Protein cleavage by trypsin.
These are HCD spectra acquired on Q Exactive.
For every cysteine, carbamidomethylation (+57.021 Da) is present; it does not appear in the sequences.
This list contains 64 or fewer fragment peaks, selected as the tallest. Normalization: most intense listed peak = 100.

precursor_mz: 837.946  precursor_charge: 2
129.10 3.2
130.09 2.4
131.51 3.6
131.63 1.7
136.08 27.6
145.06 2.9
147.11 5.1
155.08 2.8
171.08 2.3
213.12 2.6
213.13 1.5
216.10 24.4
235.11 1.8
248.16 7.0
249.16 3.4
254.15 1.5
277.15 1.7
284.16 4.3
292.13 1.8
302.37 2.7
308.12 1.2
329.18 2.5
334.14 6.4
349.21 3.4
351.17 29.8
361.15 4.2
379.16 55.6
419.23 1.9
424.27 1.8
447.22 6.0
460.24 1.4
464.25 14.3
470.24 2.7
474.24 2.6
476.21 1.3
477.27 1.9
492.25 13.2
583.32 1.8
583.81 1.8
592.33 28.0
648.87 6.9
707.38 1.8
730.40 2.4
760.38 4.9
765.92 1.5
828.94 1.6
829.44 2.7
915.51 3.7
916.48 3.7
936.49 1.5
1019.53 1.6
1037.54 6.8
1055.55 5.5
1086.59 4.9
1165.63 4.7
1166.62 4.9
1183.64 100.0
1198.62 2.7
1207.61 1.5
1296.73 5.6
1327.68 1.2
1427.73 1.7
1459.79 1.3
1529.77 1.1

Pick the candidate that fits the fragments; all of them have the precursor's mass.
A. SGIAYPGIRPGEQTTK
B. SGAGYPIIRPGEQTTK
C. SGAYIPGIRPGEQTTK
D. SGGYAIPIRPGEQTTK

Final answer: C, SGAYIPGIRPGEQTTK. Count of matched b and y ions: 16 for A, 14 for B, 21 for C and 11 for D.

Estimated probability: 0.99
Ion assignments: 129.10 (y(1)-H2O), 130.09 (y(1)-NH3), 136.08 (immonium Y), 145.06 (b(2)), 147.11 (y(1)), 155.08 (int PG), 216.10 (b(3)), 235.11 (int AY), 248.16 (y(2)), 249.16 (int YI-CO), 277.15 (int YI), 292.13 (int GAY), 349.21 (y(3)), 351.17 (a(4)), 361.15 (b(4)-H2O), 379.16 (b(4)), 424.27 (int PGIR), 460.24 (y(4)-NH3), 464.25 (a(5)), 474.24 (b(5)-H2O), 477.27 (y(4)), 492.25 (b(5)), 583.32 (y(11)-H2O^2+), 583.81 (y(11)-NH3^2+), 592.33 (y(11)^2+), 648.87 (y(12)^2+), 730.40 (y(13)^2+), 760.38 (y(7)), 765.92 (y(14)^2+), 828.94 (parent-H2O^2+), 829.44 (parent-H2O^2+ M+1), 915.51 (b(9)), 916.48 (y(8)), 1086.59 (y(10)), 1165.63 (y(11)-H2O), 1166.62 (y(11)-NH3), 1183.64 (y(11)), 1198.62 (b(12)), 1296.73 (y(12)), 1427.73 (b(14)), 1459.79 (y(13))